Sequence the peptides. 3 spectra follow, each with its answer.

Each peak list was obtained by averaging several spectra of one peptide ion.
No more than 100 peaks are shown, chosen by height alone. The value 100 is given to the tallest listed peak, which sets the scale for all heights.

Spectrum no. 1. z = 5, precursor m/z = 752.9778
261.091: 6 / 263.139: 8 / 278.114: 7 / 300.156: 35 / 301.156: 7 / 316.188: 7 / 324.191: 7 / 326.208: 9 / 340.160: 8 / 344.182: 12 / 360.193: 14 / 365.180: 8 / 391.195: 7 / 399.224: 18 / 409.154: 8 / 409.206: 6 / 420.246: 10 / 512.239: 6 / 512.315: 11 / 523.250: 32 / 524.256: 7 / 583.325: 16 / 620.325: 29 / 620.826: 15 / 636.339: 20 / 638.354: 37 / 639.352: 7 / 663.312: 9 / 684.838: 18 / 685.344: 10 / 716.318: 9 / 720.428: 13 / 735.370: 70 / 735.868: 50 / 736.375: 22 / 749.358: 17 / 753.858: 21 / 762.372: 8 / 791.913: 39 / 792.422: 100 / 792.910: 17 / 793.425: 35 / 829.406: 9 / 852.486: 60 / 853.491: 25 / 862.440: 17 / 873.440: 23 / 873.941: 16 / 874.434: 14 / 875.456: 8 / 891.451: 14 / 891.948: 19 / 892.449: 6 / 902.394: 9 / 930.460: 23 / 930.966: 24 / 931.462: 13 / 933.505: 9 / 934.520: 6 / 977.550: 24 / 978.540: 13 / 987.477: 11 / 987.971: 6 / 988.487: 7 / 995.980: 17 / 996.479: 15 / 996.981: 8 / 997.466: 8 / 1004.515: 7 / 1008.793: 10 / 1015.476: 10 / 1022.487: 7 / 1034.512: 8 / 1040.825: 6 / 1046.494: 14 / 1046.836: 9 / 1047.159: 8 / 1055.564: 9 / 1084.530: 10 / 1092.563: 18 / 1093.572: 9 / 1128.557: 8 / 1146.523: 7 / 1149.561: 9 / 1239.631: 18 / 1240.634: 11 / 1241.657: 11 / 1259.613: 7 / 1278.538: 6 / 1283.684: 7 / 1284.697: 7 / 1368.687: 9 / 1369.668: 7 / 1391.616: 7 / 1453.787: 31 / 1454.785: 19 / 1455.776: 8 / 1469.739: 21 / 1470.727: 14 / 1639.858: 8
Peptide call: GIEVLLLSDRIDEWMMNYLTEFDGKPFQSVSK
Match confidence: 99%
Annotated peaks:
- NY internal, 278.11
- b3, 300.16
- DGK internal, 301.16
- y3-NH3, 316.19
- LTE internal, 344.18
- NYL internal, 391.20
- b4, 399.22
- MNY internal, 409.15
- y4, 420.25
- b5, 512.32
- y11++, 620.33
- y11++ iso1, 620.83
- y12++, 684.84
- y12++ iso1, 685.34
- y13++, 735.37
- y13++ iso1, 735.87
- y13++ iso2, 736.38
- precursor-H2O^5, 749.36
- y14++, 791.91
- y7, 792.42
- y7 iso1, 793.43
- y15++, 873.44
- y15++ iso1, 873.94
- y15++ iso2, 874.43
- y16++, 930.46
- y16++ iso1, 930.97
- y16++ iso2, 931.46
- y9, 977.55
- y9 iso1, 978.54
- y17-NH3++, 987.48
- y17-NH3++ iso1, 987.97
- y17-NH3++ iso2, 988.49
- y17++, 995.98
- y17++ iso1, 996.48
- y17++ iso2, 996.98
- y17++ iso3, 997.47
- y10, 1092.56
- y10 iso1, 1093.57
- y11, 1239.63
- y11 iso1, 1240.63
- y11 iso2, 1241.66
- y12, 1368.69
- y12 iso1, 1369.67
- b13, 1453.79
- b13 iso1, 1454.79
- b13 iso2, 1455.78
- y13, 1469.74
- y13 iso1, 1470.73
- b14, 1639.86

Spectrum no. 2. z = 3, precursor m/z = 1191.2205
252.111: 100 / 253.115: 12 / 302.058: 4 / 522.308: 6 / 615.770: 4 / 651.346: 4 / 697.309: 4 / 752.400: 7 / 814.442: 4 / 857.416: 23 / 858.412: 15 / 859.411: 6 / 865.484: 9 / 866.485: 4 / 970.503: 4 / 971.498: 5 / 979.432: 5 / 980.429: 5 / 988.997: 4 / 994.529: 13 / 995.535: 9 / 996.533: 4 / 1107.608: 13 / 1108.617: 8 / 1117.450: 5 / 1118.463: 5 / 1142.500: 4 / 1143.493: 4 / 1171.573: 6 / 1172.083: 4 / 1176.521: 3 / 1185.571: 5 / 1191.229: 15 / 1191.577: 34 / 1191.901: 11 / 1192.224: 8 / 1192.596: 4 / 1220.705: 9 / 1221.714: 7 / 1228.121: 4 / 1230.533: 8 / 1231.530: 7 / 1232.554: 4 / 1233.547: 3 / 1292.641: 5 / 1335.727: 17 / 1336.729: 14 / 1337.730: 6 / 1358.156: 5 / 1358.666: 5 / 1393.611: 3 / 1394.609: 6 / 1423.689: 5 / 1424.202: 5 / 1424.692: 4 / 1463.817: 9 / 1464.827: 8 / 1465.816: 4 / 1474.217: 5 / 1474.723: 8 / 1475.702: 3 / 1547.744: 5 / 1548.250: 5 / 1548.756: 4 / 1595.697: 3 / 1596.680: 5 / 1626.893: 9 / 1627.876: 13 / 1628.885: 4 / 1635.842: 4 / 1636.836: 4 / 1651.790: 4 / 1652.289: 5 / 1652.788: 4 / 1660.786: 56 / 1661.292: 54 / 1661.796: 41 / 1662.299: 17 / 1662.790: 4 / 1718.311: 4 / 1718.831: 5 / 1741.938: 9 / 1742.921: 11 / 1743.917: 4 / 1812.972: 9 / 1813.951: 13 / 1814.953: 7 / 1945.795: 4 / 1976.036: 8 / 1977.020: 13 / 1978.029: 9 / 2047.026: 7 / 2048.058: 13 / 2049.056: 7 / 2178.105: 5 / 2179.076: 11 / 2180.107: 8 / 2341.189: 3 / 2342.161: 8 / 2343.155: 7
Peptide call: HN(+0.98)PEFTMMELYMAYADYKDLIELTESLFR
Match confidence: 99%
Annotated peaks:
- y4, 522.31
- y5, 651.35
- y6, 752.40
- y7, 865.48
- y7 iso1, 866.49
- y8, 994.53
- y8 iso1, 995.54
- y8 iso2, 996.53
- y9, 1107.61
- y9 iso1, 1108.62
- b9, 1118.46
- b19++, 1176.52
- precursor-NH3+++, 1185.57
- precursor+++, 1191.23
- precursor+++ iso1, 1191.58
- precursor+++ iso2, 1191.90
- precursor+++ iso3, 1192.22
- y10, 1220.71
- y10 iso1, 1221.71
- y11, 1335.73
- y11 iso1, 1336.73
- y11 iso2, 1337.73
- b11, 1394.61
- y12, 1463.82
- y12 iso1, 1464.83
- y12 iso2, 1465.82
- b13, 1596.68
- y13, 1626.89
- y13 iso1, 1627.88
- y13 iso2, 1628.89
- y27-NH3++, 1651.79
- y27-NH3++ iso1, 1652.29
- y27-NH3++ iso2, 1652.79
- y14, 1741.94
- y14 iso1, 1742.92
- y14 iso2, 1743.92
- y15, 1812.97
- y15 iso1, 1813.95
- y15 iso2, 1814.95
- b16, 1945.80
- y16, 1976.04
- y16 iso1, 1977.02
- y16 iso2, 1978.03
- y17, 2047.03
- y17 iso1, 2048.06
- y17 iso2, 2049.06
- y18, 2178.11
- y18 iso1, 2179.08
- y18 iso2, 2180.11
- y19, 2341.19
- y19 iso1, 2342.16
- y19 iso2, 2343.16

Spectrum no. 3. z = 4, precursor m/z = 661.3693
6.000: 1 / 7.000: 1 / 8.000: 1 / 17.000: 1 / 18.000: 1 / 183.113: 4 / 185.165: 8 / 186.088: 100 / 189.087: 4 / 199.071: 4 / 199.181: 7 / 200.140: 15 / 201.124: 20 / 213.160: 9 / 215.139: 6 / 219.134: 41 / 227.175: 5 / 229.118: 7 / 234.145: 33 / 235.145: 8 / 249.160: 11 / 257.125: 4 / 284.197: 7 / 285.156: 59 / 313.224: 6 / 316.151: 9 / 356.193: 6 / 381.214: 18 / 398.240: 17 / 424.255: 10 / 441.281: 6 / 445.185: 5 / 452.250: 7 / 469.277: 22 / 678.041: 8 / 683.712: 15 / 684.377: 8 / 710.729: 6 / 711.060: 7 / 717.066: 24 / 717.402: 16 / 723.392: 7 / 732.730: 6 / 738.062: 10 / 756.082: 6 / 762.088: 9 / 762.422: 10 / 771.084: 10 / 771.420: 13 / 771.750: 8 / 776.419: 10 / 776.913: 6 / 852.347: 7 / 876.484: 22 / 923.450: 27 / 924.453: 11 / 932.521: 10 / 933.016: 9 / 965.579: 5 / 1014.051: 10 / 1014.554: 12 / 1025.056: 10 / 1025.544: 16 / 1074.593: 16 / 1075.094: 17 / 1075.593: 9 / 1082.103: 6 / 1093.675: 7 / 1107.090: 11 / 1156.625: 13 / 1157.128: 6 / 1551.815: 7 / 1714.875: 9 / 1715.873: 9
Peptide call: GQVLAKPGTIKPHTKFESEVYILS
Match confidence: 90%
Annotated peaks:
- VL-CO internal, 185.17
- b2, 186.09
- IL-CO internal, 199.18
- AK internal, 200.14
- y2-H2O, 201.12
- VL internal, 213.16
- TI internal, 215.14
- y2, 219.13
- IL internal, 227.18
- EV internal, 229.12
- VLA internal, 284.20
- b3, 285.16
- LAK internal, 313.22
- SEV internal, 316.15
- b4-NH3, 381.21
- b4, 398.24
- a5, 441.28
- b5-NH3, 452.25
- b5, 469.28
- b19+++, 683.71
- y6, 723.39
- b21+++, 771.08
- b21+++ iso1, 771.42
- b21+++ iso2, 771.75
- b10, 965.58
- b19++, 1025.06
- b19++ iso1, 1025.54
- b20++, 1074.59
- b20++ iso1, 1075.09
- b20++ iso2, 1075.59
- b11, 1093.68

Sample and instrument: The sample comes from Escherichia coli. How were the ions fragmented? By HCD.